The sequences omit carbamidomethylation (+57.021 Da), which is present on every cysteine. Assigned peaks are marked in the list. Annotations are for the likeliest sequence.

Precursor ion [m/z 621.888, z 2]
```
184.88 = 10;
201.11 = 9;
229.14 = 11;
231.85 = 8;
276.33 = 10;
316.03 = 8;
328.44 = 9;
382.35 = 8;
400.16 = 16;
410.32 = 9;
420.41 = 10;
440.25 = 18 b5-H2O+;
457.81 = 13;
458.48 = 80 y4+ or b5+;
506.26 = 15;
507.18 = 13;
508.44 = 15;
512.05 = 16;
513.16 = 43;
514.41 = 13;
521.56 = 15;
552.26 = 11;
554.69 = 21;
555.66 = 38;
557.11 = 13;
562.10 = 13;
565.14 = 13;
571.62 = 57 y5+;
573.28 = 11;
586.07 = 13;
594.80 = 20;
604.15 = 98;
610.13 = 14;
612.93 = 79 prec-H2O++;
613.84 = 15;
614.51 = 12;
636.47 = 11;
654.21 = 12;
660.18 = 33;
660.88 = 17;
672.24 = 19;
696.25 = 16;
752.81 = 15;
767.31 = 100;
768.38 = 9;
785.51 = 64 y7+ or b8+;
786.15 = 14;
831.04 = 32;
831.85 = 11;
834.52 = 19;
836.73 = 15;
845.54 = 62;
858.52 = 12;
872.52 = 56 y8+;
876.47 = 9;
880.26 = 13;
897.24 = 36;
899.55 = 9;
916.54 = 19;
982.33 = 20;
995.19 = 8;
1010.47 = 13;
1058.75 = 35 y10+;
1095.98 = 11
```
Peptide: LASVSTILPITK (99%)
Formula: C57H103N13O17
Monoisotopic mass: 1241.7595 Da
Bond coverage: 3 of 11
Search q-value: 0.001
Residues whose order the peaks leave open: L1-A2, S3-V4, S5-I7, L8-K12

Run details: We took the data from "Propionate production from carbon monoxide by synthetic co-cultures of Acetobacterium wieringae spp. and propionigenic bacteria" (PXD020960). Species listed for the study: Acetobacterium wieringae and Anaerotignum neopropionicum DSM 3847. The peptides result from digestion with trypsin. Note that the data were acquired on LTQ Orbitrap with CID fragmentation. The fragment scans are low resolution (about ±0.5 m/z).